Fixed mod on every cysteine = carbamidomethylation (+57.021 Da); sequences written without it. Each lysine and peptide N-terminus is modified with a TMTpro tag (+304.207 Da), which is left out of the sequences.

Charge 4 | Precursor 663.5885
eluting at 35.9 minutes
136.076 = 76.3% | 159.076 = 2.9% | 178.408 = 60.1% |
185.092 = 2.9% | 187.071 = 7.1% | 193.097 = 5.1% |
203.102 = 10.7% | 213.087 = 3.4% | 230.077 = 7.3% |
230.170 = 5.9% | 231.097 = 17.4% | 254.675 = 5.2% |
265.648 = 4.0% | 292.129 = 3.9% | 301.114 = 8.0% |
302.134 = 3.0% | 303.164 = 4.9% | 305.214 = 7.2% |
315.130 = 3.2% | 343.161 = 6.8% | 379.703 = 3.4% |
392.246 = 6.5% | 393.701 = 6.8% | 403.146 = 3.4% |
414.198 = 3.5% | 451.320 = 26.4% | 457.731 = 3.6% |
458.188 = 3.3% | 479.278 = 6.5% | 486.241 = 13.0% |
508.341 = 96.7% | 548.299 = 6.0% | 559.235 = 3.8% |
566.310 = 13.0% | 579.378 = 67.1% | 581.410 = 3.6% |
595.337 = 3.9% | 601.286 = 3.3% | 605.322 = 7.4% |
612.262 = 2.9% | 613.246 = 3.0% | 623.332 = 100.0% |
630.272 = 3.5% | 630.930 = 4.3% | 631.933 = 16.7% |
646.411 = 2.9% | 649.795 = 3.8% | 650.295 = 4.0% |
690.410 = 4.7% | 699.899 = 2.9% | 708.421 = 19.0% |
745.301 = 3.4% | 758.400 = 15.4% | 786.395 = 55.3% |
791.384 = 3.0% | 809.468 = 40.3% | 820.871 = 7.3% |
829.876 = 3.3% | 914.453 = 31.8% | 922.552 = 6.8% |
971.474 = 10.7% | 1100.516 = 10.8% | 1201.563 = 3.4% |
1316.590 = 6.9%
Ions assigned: 451.320: y(1), 508.341: y(2), 254.675: y(2)(2+), 579.378: y(3), 708.421: y(4), 809.468: y(5), 922.552: y(6), 392.246: b(1), 479.278: b(2), 566.310: b(3), 623.332: b(4), 786.395: b(5), 914.453: b(6), 971.474: b(7), 1100.516: b(8), 1201.563: b(9), 1316.590: b(10), 690.410: y(4)-H2O, 548.299: b(3)-H2O, 605.322: b(4)-H2O, 595.337: a(4), 758.400: a(5), 159.076: internal-GE-CO, 187.071: internal-GE, 203.102: internal-ET-CO, 213.087: internal-ET-H2O, 230.077: internal-ND, 231.097: internal-ET, 292.129: internal-YQ, 301.114: internal-NDA, 302.134: internal-TEA, 315.130: internal-QGE, 343.161: internal-DLN, 403.146: internal-GETD, 414.198: internal-LNDA, 458.188: internal-DLND, 136.076: Imm-Y, 305.214: cleaved tag
Potential peptides: {"SSSGYQGETDLNDAITEAGK": 0.99}
Modified residues: only the fixed ones
Monoisotopic mass: 2650.3219 Da
Cleavages seen: 16 of 19
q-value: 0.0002
Protein match: Sorting nexin-9 (SNX9, Q9Y5X1)
Location: 450-469
Observed mass: 2650.325 Da
Specificity: one end was not made by the enzyme

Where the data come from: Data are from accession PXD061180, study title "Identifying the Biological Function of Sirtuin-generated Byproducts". Species of origin: Homo sapiens. Sample details: strain: HCT116; material: cell lysate; extract: soluble fraction after 48-58 °C heat gradient; multiplexed treatments: water control, O-acetyl-ADP-ribose, ADP-ribose, nicotinamide, NAD, AMP (1 mM each). Proteins were subjected to digestion with trypsin. These are HCD spectra acquired on Orbitrap Fusion Lumos.